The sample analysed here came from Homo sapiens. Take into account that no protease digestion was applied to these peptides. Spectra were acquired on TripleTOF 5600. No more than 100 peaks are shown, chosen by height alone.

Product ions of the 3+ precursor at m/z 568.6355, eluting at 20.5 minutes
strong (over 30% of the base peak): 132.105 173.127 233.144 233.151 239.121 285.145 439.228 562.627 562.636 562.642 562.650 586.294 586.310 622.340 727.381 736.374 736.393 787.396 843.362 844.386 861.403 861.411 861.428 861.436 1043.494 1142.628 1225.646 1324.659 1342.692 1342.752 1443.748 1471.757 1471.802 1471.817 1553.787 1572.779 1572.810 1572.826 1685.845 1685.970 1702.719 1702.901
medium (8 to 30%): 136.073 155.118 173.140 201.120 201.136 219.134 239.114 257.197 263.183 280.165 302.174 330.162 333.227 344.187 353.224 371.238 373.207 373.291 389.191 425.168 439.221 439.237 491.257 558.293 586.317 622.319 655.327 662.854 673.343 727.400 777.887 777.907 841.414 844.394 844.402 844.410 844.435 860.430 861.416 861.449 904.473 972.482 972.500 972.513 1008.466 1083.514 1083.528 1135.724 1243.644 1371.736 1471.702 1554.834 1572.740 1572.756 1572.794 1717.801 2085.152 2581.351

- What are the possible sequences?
  SLTHFSNGKAVTVETL
Confidence in the match: 0.99

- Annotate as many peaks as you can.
  173.127: a2, 201.120: b2, 233.151: y2, 302.174: b3, 330.162: internal TVE, 344.187: y3-H2O, 439.228: b4, 562.636: precursor-H2O³⁺, 586.294: b5, 622.319: b12²⁺, 655.327: b6-H2O, 662.854: b13-H2O²⁺, 673.343: b6, 727.381: b14-H2O²⁺, 736.374: b14²⁺, 777.907: b15-H2O²⁺, 844.394: b8, 972.482: b9, 1225.646: b12-H2O, 1243.644: b12, 1342.692: b13, 1443.748: a14, 1471.757: b14, 1572.794: b15

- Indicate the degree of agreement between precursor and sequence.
  The m/z should be 568.6369 in theory, so the error is -2.5 ppm.

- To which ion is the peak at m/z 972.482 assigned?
  Identity of m/z 972.482: b9 - the first 9 residues (SLTHFSNGK), charge 1+.